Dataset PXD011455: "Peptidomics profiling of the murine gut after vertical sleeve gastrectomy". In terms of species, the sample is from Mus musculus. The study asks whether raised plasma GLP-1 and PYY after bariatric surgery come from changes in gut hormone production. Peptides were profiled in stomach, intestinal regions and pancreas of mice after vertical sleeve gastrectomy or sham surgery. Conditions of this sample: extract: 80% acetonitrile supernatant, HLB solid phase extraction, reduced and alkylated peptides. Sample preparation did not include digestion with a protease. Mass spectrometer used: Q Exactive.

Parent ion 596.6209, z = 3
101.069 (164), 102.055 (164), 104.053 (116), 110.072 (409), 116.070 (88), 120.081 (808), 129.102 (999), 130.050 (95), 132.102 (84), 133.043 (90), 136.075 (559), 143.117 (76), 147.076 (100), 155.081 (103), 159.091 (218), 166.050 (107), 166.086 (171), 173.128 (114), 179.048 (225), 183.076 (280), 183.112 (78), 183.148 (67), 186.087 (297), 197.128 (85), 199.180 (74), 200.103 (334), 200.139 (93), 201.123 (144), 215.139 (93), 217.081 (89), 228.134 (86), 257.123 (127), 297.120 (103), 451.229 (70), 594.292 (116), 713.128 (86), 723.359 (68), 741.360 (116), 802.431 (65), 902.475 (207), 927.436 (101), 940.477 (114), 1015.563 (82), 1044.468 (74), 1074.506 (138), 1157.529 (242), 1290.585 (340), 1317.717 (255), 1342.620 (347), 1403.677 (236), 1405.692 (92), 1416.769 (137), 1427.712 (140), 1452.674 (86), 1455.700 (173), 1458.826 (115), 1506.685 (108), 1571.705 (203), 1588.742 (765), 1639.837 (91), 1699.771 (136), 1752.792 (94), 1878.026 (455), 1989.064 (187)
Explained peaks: 101.07 immonium Q; 102.06 immonium E; 110.07 immonium H; 120.08 immonium F; 159.09 immonium W; 183.08 b_2-NH3; 200.10 b_2; 257.12 b_3; 741.36 y_6; 927.44 y_7; 1074.51 y_8; 1290.59 y_10; 1403.68 y_11; 1571.71 y_13-NH3; 1588.74 y_13; 1699.77 y_14-NH3
Proposed peptide: AQGQLSEFWRSHNLD (prob. 99%)
Elemental formula: C78H114N24O25 | Monoisotopic mass: 1786.8387 Da | Precursor error: +1.2 ppm | Backbone bonds with an ion: 7 of 14 | Protein match: Cathepsin E (Ctse, P70269) | Protein positions: 39-53 | Organism: Mus musculus | Measured neutral mass: 1786.841 Da | Residues the ladder does not order: A1-Q2, S6-E7, R10-D15